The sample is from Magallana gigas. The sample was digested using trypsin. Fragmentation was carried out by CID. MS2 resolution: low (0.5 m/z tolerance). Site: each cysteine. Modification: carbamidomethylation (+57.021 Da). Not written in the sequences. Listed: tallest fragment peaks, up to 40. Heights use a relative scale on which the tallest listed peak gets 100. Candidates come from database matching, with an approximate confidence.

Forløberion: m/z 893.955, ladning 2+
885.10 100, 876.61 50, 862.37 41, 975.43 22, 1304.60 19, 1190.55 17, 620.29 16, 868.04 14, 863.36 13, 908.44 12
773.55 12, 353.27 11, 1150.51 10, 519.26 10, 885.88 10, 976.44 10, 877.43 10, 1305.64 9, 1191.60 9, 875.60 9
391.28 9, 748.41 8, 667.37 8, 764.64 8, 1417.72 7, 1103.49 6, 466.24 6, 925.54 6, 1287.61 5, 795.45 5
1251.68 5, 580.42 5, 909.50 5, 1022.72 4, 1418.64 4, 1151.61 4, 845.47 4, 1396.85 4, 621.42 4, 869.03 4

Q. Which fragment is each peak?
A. y3+ at 391.28; y4+ at 519.26; y5+ at 620.29; y6+ at 748.41; y7+ at 862.37; y8+ at 975.43; y9+ at 1103.49; y10+ at 1190.55; y11+ at 1304.60; y12+ at 1417.72; y13++ at 773.55; b8+ at 925.54; b12+ at 1396.85; y7-NH3+ at 845.47; y11-NH3+ at 1287.61; b3-NH3+ at 353.27; b4-NH3+ at 466.24; b5-NH3+ at 580.42; b6-NH3+ at 667.37; b7-NH3+ at 795.45; b8-NH3+ at 908.44; b10-NH3+ at 1150.51; b11-NH3+ at 1251.68; prec-H2O++ at 885.10; y5+ 13C at 621.42; y7+ 13C at 863.36; b8-NH3+ 13C at 909.50; y8+ 13C at 976.44; b10-NH3+ 13C at 1151.61; y10+ 13C at 1191.60; y11+ 13C at 1305.64; y12+ 13C at 1418.64

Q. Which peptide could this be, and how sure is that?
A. QLQINSQINQTQSER [0.99]

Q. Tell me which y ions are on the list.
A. y3, y4, y5, y6, y7, y8, y9, y10, y11, y12 and y13.

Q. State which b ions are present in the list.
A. b8 and b12.

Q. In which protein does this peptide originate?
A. STAT transcription factor protein interaction domain-containing protein (A0A8W8NC03), residues 179 to 193.